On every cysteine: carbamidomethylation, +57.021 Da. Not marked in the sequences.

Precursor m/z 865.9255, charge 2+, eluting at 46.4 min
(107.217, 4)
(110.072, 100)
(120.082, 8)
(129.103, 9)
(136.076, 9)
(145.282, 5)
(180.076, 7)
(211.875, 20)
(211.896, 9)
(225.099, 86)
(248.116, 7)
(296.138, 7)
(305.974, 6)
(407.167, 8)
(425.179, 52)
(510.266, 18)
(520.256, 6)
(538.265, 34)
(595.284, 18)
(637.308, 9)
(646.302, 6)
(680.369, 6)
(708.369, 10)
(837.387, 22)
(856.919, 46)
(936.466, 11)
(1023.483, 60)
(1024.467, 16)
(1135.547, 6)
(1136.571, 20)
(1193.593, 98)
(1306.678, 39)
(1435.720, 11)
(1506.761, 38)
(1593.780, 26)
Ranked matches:
1. HSAEIGISVAENYQGR, 99%
Modifications: none; Theoretical neutral mass: 1729.8384 Da; Error: -1.1 ppm; Bond coverage: 9 of 15; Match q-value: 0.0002; Protein: Acetyltransferase (CD630_21250, Q185R3); Residues: 86-101; Species: Clostridioides difficile; Measured neutral mass: 1729.836 Da; Order taken from the database: S8-V9, A10-E11, N12-R16
Interpreted peaks: 637.308 = y5 | 837.387 = y7 +AE | 1023.483 = y9 +SV | 1136.571 = y10 +I | 1193.593 = y11 +G | 1306.678 = y12 +I | 1435.720 = y13 +E | 1506.761 = y14 +A | 1593.780 = y15 +S | 225.099 = b2 +HS | 296.138 = b3 +A | 425.179 = b4 +E | 538.265 = b5 +I | 595.284 = b6 +G | 708.369 = b7 +I | 407.167 = b4-H2O | 520.256 = b5-H2O | 510.266 = a5 | 680.369 = a7 | 856.919 = parent-H2O++ | 110.072 = imm(H) | 136.076 = imm(Y)

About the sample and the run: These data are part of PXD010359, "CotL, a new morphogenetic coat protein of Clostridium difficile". The analysed material came from Clostridioides difficile 630. The sample: strain: 630; material: spores; extract: total spore proteins, urea 8 M. Proteolysis was carried out with trypsin. Acquired on Q Exactive HF with HCD.